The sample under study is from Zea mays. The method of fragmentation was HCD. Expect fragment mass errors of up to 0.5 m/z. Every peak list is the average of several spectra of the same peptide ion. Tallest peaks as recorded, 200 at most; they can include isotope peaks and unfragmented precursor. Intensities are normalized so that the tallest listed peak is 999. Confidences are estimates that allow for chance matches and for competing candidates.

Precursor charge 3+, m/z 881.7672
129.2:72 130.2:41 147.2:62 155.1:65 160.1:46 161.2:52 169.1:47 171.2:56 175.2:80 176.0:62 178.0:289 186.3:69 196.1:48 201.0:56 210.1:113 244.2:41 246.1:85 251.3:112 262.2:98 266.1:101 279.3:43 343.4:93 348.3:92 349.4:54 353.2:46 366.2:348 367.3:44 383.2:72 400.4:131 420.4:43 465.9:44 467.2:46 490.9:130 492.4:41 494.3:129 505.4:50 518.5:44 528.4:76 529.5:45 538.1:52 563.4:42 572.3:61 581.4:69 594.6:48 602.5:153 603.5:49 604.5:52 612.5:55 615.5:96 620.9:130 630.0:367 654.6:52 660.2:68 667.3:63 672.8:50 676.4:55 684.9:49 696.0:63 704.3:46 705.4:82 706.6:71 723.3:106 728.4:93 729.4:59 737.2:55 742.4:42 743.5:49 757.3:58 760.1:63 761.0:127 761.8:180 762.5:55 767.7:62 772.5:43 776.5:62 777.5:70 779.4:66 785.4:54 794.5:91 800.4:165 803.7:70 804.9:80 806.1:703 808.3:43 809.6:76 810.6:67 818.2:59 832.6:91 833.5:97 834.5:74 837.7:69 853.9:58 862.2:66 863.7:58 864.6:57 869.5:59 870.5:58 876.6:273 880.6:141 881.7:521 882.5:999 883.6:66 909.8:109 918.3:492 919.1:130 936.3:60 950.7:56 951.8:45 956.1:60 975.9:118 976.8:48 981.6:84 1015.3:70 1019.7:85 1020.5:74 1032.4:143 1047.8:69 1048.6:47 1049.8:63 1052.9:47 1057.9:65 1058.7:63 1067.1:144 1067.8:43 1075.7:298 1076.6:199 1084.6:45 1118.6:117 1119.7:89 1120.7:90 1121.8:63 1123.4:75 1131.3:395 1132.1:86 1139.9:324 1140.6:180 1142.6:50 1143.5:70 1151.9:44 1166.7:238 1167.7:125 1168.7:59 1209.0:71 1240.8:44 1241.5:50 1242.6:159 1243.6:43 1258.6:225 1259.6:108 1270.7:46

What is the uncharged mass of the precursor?
It is 2642.280 Da, since (m/z − 1.00728) × 3 gives that value.

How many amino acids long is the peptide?
Residue count: 24.

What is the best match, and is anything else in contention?
DLHQSLDARPTVSNNDHQSQGPVK (prob. 0.99)

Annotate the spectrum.
147.2	y_1
246.1	y_2
343.4	y_3
366.2	b_3
367.3	b_3 iso1
400.4	y_4
494.3	b_4
528.4	y_5
563.4	b_5-H2O
581.4	b_5
615.5	y_6
676.4	b_6-H2O
705.4	y_13++
743.5	y_7
806.1	y_22+++
809.6	b_7
918.3	y_17++
975.9	y_18++
1015.3	b_18++
1032.4	y_19++
1075.7	y_20++
1139.9	y_21++

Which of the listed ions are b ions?
b3, b4, b5, b7 and b18.

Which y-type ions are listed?
y1, y2, y3, y4, y5, y6, y7, y13, y17, y18, y19, y20, y21 and y22.

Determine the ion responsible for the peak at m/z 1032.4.
At m/z 1032.4: y_19++, corresponding to the last 19 residues (LDARPTVSNNDHQSQGPVK), charge 2+.